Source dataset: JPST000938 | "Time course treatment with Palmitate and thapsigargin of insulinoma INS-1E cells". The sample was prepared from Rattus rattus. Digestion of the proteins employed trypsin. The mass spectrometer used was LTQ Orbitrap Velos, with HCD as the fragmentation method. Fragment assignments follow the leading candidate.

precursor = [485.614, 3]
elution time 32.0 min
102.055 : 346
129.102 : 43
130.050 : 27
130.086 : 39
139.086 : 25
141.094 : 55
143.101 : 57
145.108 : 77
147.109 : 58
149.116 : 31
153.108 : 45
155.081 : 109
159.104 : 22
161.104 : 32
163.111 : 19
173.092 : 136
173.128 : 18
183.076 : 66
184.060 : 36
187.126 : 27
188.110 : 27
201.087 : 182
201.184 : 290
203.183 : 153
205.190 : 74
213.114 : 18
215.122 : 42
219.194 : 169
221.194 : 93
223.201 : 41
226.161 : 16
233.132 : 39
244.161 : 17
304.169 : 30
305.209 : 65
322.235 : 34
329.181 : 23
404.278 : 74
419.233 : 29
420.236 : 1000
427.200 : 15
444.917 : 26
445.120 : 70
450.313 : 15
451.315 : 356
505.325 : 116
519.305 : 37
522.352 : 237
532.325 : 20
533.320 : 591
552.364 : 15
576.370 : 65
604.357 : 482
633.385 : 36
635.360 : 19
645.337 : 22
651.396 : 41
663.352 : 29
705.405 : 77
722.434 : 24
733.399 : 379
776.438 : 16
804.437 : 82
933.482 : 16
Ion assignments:
y1 +K(itraq8) 451.315
y1^2+ 226.161
y2 +A 522.352
y3 +E 651.396
y4 +A 722.434
b1 +(itraq8)-D 420.236
b2 +L 533.320
b3 +A 604.357
b4 +E 733.399
b5 +A 804.437
b6 +E 933.482
y3-18 633.385
y4-17 705.405
a2 505.325
a5 776.438
internal AE-28 173.092
internal AE-18 183.076
internal AE 201.087
E immonium 102.055
intact tag 305.209
Match: (itraq8)-DLAEAEAK(itraq8)
Chance of being right: 0.99
Formula: C49[13C]14H107N15[15N]2O21 | Theoretical neutral mass: 1453.8238 Da | Intensity explained: 66% | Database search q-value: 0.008 | Stretches of unproven order: none